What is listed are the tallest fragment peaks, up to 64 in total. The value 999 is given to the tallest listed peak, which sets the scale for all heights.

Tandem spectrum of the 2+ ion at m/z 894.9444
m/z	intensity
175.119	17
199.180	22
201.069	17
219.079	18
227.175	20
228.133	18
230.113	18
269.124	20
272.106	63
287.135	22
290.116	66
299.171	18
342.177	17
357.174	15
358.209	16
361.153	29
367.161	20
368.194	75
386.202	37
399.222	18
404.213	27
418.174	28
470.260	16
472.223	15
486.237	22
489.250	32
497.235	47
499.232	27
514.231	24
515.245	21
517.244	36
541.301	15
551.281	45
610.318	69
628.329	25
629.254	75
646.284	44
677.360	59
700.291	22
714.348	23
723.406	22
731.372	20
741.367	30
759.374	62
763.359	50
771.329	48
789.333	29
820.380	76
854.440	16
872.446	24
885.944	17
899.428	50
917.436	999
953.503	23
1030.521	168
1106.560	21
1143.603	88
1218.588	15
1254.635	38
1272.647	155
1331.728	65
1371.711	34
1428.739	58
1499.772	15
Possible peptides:
#1 MSAAGVELLPGPDFDAAK (confidence 99%)
Molecular formula: C79H125N19O26S
Mass error: -1.2 ppm
Bond coverage: 12 of 17
Measured neutral mass: 1787.874 Da
Order not fixed by the main ion series: M1-S2, P12-D13, D15-K18
Annotated peaks:
  199.18 internal LL-28
  201.07 b2-18
  219.08 b2
  227.18 internal LL
  228.13 internal AGV
  230.11 internal SAA
  272.11 b3-18
  287.14 internal SAAG
  290.12 b3
  299.17 internal AAGV
  357.17 internal AGVE
  361.15 b4
  367.16 internal PGPD
  386.20 y4-18
  399.22 internal GVEL
  404.21 y4
  418.17 b5
  489.25 a6
  499.23 b6-18
  514.23 internal PGPDF
  517.24 b6
  551.28 y5
  629.25 internal PGPDFD
  646.28 b7
  677.36 y13-18(2+)
  731.37 a8
  759.37 b8
  763.36 y7
  820.38 y8
  854.44 b9-18
  872.45 b9
  885.94 p-18(2+)
  899.43 y9-18
  917.44 y9
  1030.52 y10
  1143.60 y11
  1254.64 y12-18
  1272.65 y12
  1371.71 y13
  1428.74 y14
  1499.77 y15

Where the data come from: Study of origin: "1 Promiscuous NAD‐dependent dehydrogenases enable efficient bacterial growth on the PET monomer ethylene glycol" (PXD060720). The sample comes from Paracoccus denitrificans SD1. The sample: material: cells. Cleavage enzyme: trypsin. Mass spectrometer: Orbitrap Exploris 480. Fragmentation method: HCD.